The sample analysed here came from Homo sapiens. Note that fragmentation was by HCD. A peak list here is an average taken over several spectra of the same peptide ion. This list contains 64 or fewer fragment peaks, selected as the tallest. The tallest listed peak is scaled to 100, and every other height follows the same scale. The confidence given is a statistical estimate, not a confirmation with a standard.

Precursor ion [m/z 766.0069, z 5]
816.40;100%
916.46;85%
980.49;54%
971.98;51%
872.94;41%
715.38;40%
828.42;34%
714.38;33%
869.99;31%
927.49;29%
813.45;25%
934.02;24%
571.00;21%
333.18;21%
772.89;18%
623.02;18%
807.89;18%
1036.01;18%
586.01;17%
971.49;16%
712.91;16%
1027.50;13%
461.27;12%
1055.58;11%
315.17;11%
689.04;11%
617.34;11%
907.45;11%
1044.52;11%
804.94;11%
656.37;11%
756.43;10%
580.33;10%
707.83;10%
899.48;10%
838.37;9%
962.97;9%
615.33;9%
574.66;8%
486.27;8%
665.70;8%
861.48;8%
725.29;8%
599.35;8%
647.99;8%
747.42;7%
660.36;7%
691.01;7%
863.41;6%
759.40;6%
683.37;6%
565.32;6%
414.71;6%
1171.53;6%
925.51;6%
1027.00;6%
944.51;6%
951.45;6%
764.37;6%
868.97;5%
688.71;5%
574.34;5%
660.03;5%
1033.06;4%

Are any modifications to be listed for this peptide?
No reportable modification.

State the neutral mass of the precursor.
Taking the proton mass 1.00728 off the m/z and then multiplying by 5 gives 3824.998 Da.

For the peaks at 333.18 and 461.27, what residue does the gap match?
The separation is 128.09, consistent with lysine (K) at residue mass 128.09.

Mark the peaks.
y3-H2O (315.17) | y3 (333.18) | b7²⁺ (414.71) | y4 (461.27) | b4 (486.27) | b15³⁺ (580.33) | b5 (599.35) | y11²⁺ (615.33) | b16³⁺ (623.02) | b11²⁺ (656.37) | b17³⁺ (665.70) | b12²⁺ (712.91) | b6 (714.38) | y13²⁺ (715.38) | b13-H2O²⁺ (747.42) | b13²⁺ (756.43) | y14-NH3²⁺ (764.37) | y14²⁺ (772.89) | b14-NH3²⁺ (804.94) | y15-NH3²⁺ (807.89) | b14²⁺ (813.45) | y15²⁺ (816.40) | b7 (828.42) | b15-NH3²⁺ (861.48) | b15²⁺ (869.99) | y16²⁺ (872.94) | y17-H2O²⁺ (907.45) | y17²⁺ (916.46) | b16-NH3²⁺ (925.51) | b8 (927.49) | b16²⁺ (934.02) | y18-H2O²⁺ (971.49) | y18-NH3²⁺ (971.98) | y18²⁺ (980.49) | b18-NH3²⁺ (1033.06) | y19-NH3²⁺ (1036.01) | y19²⁺ (1044.52) | b9 (1055.58)

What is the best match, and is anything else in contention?
LRSEIDNVKKQISNLQQSISDAEQRGENALKDAK
Match confidence: very strong

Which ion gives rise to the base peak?
Assignment for m/z 816.40: y15²⁺, i.e. the last 15 residues (SDAEQRGENALKDAK), charge 2+.

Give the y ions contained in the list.
y3, y4, y11, y13, y14, y15, y16, y17, y18 and y19.

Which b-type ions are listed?
b4, b5, b6, b7, b8, b9, b11, b12, b13, b14, b15, b16 and b17.